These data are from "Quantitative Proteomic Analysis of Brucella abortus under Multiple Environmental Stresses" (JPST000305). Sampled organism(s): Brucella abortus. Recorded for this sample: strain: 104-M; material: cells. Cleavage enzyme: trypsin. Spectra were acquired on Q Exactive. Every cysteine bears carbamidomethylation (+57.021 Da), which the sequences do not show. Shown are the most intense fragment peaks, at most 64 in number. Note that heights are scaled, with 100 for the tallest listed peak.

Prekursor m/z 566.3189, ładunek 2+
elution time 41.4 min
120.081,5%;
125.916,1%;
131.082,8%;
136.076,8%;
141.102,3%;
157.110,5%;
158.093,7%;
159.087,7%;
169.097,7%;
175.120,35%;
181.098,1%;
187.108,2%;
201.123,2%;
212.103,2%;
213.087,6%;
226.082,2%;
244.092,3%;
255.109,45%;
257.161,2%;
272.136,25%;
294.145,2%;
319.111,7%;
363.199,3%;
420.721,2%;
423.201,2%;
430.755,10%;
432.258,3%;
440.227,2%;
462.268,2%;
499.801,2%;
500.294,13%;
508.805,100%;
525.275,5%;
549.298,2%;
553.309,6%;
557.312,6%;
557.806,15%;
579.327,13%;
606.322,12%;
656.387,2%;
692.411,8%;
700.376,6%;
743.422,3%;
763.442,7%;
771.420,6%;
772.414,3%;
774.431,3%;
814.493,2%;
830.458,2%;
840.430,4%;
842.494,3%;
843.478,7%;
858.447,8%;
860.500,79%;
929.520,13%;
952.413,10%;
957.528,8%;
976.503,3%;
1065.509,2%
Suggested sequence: DRPALFASVR
Confidence in the match: 0.99
Molecular formula: C50H82N16O14
Calculated monoisotopic mass: 1130.6196 Da
Intensity explained: 83%
Backbone bonds with an ion: 9 of 9
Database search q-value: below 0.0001
Organism: Brucella abortus
Observed mass: 1130.623 Da
Fragment annotation:
y1 +R: 175.120
y4 +ASV: 432.258
y5 +F: 579.327
y6 +L: 692.411
y7 +A: 763.442
y8 +P: 860.500
y8 2+: 430.755
y9 2+ +R: 508.805
b2 +DR: 272.136
b4 +PA: 440.227
b5 +L: 553.309
b6 +F: 700.376
b7 +A: 771.420
b8 +S: 858.447
b9 +V: 957.528
y1-H2O: 157.110
y1-NH3: 158.093
y2-NH3: 257.161
y8-H2O: 842.494
y8-NH3: 843.478
y9-H2O 2+: 499.801
y9-NH3 2+: 500.294
b2-NH3: 255.109
b4-NH3: 423.201
b8-H2O: 840.430
b8-H2O 2+: 420.721
a7: 743.422
a8: 830.458
a9: 929.520
p-H2O 2+: 557.312
p-NH3 2+: 557.806
int(PA-CO): 141.102
int(PA): 169.097
int(SV): 187.108
imm(F): 120.081